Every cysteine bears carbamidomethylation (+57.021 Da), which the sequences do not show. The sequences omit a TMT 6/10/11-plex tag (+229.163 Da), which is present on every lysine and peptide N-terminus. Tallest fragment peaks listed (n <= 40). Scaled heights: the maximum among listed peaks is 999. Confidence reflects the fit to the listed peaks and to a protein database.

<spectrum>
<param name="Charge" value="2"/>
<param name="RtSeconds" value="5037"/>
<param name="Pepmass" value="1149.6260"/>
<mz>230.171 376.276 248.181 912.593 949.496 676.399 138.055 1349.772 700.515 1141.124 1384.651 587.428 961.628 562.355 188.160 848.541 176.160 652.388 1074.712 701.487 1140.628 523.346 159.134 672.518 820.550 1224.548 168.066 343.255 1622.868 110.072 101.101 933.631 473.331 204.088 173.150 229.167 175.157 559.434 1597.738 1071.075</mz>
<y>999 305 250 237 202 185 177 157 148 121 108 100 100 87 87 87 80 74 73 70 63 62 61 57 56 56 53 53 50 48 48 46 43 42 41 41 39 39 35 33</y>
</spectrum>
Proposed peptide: KNFLICDGTDNWK
Reliability: very high, 99%
Chemical formula: C95[13C]12H167N22[15N]3O28S
Calculated mass: 2297.2447 Da
Error: -3.1 ppm
Intensity explained: 59%
Backbone bonds with an ion: 8 of 12
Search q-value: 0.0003
Species: Bos taurus
Order not fixed by the main ion series: N2-F3, C6-D7, G8-D10
Peak identities: cleaved tag 230.171 | y1 376.276 | y6 949.496 | y3 676.399 | b7 1349.772 | parent-NH3^2+ 1141.124 | b1 587.428 | b4 961.628 | y2 562.355 | b3 848.541 | b5 1074.712 | parent-H2O^2+ 1140.628 | a3 820.550 | y8 1224.548 | b10 1622.868 | a4 933.631 | a1 559.434

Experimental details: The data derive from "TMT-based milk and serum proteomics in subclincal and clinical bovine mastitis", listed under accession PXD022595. This one is from Bos taurus. Protein digestion was performed with trypsin. Note that the instrument was Q Exactive.